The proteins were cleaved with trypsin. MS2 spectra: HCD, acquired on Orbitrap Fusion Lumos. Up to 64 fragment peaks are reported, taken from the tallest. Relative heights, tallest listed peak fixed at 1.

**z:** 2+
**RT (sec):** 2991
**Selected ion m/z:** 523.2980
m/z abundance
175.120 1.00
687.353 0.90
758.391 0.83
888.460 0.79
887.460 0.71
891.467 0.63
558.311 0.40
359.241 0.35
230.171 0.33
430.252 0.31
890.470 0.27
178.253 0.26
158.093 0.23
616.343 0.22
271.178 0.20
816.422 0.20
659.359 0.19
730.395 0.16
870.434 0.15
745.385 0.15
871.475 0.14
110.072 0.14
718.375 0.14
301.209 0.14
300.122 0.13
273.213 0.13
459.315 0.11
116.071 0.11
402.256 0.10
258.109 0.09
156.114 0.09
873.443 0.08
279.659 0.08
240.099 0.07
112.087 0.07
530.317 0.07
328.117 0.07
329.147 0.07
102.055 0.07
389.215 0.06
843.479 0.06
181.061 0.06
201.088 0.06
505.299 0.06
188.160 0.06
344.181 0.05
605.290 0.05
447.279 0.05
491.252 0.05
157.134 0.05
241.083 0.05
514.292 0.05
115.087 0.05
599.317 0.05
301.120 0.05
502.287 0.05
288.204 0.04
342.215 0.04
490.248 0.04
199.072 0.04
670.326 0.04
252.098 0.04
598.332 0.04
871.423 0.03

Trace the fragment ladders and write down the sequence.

The uncharged mass of the precursor at m/z 523.2980 (2+) is 1044.581 Da.

The y ions, taken from the C-terminus, build up from water plus a proton (19.018):
y1 175.120: +156.102 = R
y2 288.204: +113.084 = L/I
y3 359.241: +71.037 = A
y5 616.343: +257.102 = a gap (could be A + W, or C(+57.02) + P, or E + Q, in either order)
y6 745.385: +129.042 = E
Step from the final y ion to the whole peptide (MH+): 300.20 = A with the terminal +229.16

The b series goes from the N-terminus, and its starting value is a proton (1.007):
b1 301.209: +300.202 = A with the terminal +229.16
b2 430.252: +129.043 = E
b3 558.311: +128.059 = Q
b4 687.353: +129.042 = E
b5 758.391: +71.038 = A
b6 871.475: +113.084 = L/I
Gap from the last b ion to MH+ - H2O: 156.10 = R

Match = [TMT6plex]-AEQEALR, mass (calc.) = 1044.577 Da. Note that the steps do not separate L from I.

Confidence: almost certain
Fragment annotation: [(102.055, "Imm-E"), (112.087, "Imm-R-17"), (158.093, "y1-17"), (175.120, "y1"), (201.088, "internal EA"), (230.171, "intact tag"), (240.099, "internal EQ-18"), (258.109, "internal EQ"), (271.178, "y2-17"), (273.213, "a1"), (288.204, "y2"), (301.209, "b1"), (329.147, "internal QEA"), (342.215, "y3-17"), (359.241, "y3"), (402.256, "a2"), (430.252, "b2"), (514.292, "prec-18^2+"), (530.317, "a3"), (558.311, "b3"), (598.332, "y5-18"), (599.317, "y5-17"), (616.343, "y5"), (659.359, "a4"), (670.326, "b4-17"), (687.353, "b4"), (730.395, "a5"), (745.385, "y6"), (758.391, "b5"), (843.479, "a6"), (871.475, "b6")]